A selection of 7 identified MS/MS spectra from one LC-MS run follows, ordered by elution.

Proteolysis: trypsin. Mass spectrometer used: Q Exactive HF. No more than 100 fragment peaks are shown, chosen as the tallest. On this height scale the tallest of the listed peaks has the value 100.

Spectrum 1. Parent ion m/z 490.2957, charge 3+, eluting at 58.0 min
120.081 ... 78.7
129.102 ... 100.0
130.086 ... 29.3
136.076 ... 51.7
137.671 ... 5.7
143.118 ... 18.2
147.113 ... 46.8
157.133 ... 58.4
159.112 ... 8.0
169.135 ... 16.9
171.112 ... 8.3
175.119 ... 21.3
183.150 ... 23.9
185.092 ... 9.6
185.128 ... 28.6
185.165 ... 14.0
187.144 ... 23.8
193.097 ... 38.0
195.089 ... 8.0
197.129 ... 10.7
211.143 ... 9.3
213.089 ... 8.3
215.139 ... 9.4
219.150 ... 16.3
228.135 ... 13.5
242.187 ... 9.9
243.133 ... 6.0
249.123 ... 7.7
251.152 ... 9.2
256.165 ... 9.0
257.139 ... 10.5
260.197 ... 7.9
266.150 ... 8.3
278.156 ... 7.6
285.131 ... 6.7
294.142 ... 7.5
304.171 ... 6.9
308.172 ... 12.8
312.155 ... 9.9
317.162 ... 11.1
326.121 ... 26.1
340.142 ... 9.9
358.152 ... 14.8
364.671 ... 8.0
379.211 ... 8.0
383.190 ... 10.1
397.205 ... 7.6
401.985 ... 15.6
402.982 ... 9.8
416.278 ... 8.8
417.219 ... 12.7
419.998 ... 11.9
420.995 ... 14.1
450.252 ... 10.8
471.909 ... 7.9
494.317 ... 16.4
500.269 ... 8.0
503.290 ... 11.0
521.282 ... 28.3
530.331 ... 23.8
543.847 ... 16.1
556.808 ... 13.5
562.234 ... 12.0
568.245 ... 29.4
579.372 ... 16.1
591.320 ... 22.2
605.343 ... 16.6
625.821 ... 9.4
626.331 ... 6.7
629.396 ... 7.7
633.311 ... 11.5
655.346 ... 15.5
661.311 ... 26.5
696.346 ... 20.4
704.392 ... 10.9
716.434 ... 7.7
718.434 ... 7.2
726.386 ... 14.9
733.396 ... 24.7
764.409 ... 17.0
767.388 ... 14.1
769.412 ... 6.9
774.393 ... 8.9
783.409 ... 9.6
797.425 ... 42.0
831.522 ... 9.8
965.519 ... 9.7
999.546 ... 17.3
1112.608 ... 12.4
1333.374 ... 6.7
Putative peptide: (pyro)-QTVAVGVIKDVTKK (prob. 90%)
Monoisotopic mass: 1467.8661 Da | Order taken from the database: Q1-T2, G6-V7, K9-K13
Assignments: 129.10 [y1-H2O], 130.09 [y1-NH3], 147.11 [y1], 185.09 [a2], 213.09 [b2], 294.14 [b3-H2O], 312.16 [b3], 383.19 [b4], 494.32 [y9 2+], 521.28 [b6-H2O], 543.85 [y10 2+], 579.37 [y11 2+], 718.43 [y6], 831.52 [y7]

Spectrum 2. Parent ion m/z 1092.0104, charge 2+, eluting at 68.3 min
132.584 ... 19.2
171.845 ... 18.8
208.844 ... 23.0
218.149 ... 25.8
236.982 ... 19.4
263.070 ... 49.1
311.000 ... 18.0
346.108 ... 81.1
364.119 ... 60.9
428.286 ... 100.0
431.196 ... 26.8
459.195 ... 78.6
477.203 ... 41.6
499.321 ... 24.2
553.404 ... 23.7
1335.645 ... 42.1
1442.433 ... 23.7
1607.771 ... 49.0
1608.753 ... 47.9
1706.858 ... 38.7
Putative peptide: DM(ox)TIVSNASC(cam)TTNC(cam)LAPIAK (prob. 90%)
Monoisotopic mass: 2182.0068 Da | Order taken from the database: D1-M2, S6-A8, S9-L15, P17-I18, A19-K20
Assignments: 218.15 [y2], 263.07 [b2], 346.11 [b3-H2O], 364.12 [b3], 428.29 [y4], 459.20 [b4-H2O], 477.20 [b4], 499.32 [y5], 1335.65 [y12], 1607.77 [y15]

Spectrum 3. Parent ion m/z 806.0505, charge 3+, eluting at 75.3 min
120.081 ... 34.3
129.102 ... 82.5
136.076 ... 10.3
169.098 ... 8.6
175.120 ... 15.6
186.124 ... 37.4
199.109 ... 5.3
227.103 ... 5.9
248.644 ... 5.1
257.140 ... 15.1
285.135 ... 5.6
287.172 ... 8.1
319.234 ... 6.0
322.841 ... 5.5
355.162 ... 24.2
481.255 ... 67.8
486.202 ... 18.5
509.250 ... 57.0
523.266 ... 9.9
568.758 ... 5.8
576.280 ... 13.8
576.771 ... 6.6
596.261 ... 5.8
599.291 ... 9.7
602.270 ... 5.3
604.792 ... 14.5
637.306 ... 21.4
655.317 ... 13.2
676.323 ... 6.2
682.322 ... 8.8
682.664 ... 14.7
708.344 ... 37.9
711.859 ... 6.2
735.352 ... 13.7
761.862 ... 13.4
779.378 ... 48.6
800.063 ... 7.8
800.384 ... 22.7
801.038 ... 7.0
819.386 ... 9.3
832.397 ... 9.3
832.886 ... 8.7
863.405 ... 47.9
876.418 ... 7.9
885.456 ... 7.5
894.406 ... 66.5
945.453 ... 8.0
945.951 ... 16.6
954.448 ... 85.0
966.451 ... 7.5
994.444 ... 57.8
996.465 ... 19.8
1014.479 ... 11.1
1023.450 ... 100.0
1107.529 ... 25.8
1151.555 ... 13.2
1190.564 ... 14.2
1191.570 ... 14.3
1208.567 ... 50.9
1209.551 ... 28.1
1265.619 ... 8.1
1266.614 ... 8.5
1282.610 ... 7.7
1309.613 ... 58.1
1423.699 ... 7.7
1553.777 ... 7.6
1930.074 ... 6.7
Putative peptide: (pyro)-QMFHPEQLITGKEDAANNYAR (prob. 99%)
Monoisotopic mass: 2415.1277 Da | Order taken from the database: Q1-H4, P5-L8, N18-A20
Assignments: 120.08 [immonium F], 136.08 [immonium Y], 175.12 [y1], 186.12 [int(GK)], 199.11 [int(PE-CO)], 227.10 [int(PE)], 257.14 [int(FH-CO)], 285.14 [int(FH)], 287.17 [int(TGK)], 355.16 [int(PEQ)], 523.27 [y4], 576.28 [y10 2+], 596.26 [y11-NH3 2+], 604.79 [b10 2+], 637.31 [y5], 655.32 [y12 2+], 708.34 [y6], 711.86 [y13 2+], 761.86 [b13 2+], 779.38 [y7], 800.38 [parent-NH3 3+], 819.39 [b14 2+], 894.41 [y8], 945.45 [y17 2+], 945.95 [y17 2+ iso1], 966.45 [a8], 994.44 [b8], 1023.45 [y9], 1107.53 [b9], 1151.56 [y10], 1190.56 [b10-H2O], 1191.57 [b10-NH3], 1208.57 [b10], 1265.62 [b11], 1266.61 [b11 iso1], 1309.61 [y12]

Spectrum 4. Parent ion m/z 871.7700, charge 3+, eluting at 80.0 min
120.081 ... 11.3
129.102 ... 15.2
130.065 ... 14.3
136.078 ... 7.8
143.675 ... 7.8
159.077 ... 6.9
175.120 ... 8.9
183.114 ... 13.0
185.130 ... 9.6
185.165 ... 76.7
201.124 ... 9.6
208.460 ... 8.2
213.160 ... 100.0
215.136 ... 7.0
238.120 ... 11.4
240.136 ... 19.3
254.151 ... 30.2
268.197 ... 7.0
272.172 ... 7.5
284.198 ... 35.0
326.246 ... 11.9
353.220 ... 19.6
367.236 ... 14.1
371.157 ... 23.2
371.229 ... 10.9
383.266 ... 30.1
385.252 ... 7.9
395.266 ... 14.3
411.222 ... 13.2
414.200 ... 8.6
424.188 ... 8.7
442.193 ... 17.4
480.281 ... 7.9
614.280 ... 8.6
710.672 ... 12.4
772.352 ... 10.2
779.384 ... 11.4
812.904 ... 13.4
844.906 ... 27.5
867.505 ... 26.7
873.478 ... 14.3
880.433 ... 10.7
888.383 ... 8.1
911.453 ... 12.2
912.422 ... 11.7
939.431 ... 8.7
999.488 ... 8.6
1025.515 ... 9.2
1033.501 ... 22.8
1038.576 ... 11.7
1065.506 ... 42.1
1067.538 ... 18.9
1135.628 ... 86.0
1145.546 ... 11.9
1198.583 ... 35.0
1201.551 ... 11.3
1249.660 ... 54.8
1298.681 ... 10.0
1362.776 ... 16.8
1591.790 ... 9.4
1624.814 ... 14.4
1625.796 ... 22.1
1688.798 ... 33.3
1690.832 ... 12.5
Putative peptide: VIISAPSADAPM(ox)FVMGVNEEKYTK (prob. 90%)
Monoisotopic mass: 2612.2866 Da | Order taken from the database: V1-I2, S4-A5, P6-D9, P11-V14, G16-V17, N18-K21, Y22-K24
Assignments: 120.08 [immonium F], 129.10 [y1-H2O], 136.08 [immonium Y], 185.17 [a2], 213.16 [b2], 326.25 [b3], 371.16 [int(PSAD)], 395.27 [b4-H2O], 411.22 [y3], 442.19 [int(PSADA)], 779.38 [y6-H2O], 812.90 [y14-CH4SO 2+], 844.91 [y14 2+], 880.43 [y15 2+], 911.45 [y7], 1033.50 [y19-CH4SO 2+], 1065.51 [y19 2+], 1067.54 [y9], 1198.58 [y10], 1624.81 [y14-CH4SO], 1688.80 [y14]

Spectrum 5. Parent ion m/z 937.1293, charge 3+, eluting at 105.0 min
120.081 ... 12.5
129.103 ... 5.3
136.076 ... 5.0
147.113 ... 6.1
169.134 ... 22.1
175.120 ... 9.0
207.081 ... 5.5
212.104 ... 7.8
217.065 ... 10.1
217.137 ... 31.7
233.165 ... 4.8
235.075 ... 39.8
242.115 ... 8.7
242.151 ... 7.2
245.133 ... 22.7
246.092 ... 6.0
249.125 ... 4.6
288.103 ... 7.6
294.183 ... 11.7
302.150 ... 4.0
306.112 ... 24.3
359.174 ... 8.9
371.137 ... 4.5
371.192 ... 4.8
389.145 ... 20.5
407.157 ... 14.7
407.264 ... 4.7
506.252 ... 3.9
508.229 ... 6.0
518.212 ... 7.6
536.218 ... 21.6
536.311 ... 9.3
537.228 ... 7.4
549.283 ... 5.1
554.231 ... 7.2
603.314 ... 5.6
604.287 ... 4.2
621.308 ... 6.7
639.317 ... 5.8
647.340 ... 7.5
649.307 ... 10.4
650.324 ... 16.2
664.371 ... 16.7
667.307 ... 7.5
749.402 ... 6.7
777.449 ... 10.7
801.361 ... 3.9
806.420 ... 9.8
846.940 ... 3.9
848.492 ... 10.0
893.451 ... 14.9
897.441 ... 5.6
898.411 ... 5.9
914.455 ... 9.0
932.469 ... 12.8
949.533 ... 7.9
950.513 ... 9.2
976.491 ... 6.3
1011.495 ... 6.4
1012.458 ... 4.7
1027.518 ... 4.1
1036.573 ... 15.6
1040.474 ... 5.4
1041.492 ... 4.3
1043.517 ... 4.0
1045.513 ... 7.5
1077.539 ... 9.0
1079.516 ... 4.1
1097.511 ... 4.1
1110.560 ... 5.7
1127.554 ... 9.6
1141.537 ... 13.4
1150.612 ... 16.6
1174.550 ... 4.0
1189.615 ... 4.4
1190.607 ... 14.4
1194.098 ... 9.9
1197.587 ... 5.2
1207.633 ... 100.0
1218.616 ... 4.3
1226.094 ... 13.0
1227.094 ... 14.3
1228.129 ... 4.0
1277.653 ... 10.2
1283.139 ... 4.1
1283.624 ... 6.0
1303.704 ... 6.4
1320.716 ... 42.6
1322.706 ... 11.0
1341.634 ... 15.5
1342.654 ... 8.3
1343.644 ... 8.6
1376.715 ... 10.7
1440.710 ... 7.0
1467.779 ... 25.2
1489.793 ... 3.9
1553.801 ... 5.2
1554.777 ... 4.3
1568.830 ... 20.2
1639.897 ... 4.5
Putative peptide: LMNPTYGDLNHLVSLTM(ox)SGVTTC(cam)LR (prob. 99%)
Monoisotopic mass: 2808.3609 Da | Order taken from the database: L1-M2, P4-Y6, G7-H11, S14-L15, T22-L24
Assignments: 136.08 [immonium Y], 175.12 [y1], 217.14 [a2], 245.13 [b2], 359.17 [b3], 549.28 [y4], 650.32 [y5], 749.40 [y6], 806.42 [y7], 893.45 [y8], 976.49 [y9-CH4SO], 1040.47 [y9], 1045.51 [y19 2+], 1077.54 [y10-CH4SO], 1141.54 [y10], 1194.10 [y22-CH4SO 2+], 1226.09 [y22 2+], 1277.65 [y12-CH4SO], 1283.14 [y23 2+], 1341.63 [y12], 1376.72 [y13-CH4SO], 1440.71 [y13], 1553.80 [y14]

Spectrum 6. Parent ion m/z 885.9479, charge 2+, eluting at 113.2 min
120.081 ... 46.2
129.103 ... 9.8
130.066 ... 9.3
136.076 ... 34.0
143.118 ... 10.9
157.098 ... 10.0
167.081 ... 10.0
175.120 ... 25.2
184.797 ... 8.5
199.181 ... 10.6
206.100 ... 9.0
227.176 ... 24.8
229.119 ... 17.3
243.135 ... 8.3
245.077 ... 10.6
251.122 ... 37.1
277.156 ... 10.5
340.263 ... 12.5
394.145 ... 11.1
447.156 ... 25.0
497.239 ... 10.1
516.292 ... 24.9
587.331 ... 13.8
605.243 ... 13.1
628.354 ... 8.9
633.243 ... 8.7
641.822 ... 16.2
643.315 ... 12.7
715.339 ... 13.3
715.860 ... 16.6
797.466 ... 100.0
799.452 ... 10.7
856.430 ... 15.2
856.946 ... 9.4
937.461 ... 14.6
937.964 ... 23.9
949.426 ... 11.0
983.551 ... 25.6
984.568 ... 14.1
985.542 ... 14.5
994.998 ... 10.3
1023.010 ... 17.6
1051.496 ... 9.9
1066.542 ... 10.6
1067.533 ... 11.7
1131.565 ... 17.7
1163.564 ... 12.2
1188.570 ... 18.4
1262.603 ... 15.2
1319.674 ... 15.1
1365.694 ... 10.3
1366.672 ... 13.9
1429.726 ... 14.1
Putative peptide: LDIPSM(ox)DWPIAPFPR (prob. 99%)
Monoisotopic mass: 1769.8811 Da | Order taken from the database: L1-D2, I3-D7, P9-I10, P12-P14
Assignments: 120.08 [immonium F], 175.12 [y1], 229.12 [b2], 447.16 [int(PSM(ox)D)], 516.29 [y4], 587.33 [y5], 797.47 [y7], 983.55 [y8], 1365.69 [y12-CH4SO]

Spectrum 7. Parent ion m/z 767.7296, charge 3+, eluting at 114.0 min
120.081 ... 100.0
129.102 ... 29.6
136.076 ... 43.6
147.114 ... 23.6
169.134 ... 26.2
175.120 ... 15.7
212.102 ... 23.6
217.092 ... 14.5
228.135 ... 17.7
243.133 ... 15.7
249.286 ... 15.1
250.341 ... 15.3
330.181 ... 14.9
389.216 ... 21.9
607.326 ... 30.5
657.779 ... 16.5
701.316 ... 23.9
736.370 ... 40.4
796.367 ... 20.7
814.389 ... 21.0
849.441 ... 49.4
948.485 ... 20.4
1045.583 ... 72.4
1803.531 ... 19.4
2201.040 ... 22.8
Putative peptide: QSLEDQIVQTNPVLEAFGNAK (prob. 90%)
Monoisotopic mass: 2300.1648 Da | Order taken from the database: Q1-Q6, V8-N11, P12-V13, A16-F17, G18-A20
Assignments: 120.08 [immonium F], 129.10 [y1-H2O], 147.11 [y1], 228.14 [int(VQ)], 389.22 [y4], 607.33 [y6], 701.32 [b6], 736.37 [y7], 814.39 [b7], 849.44 [y8], 1045.58 [y10]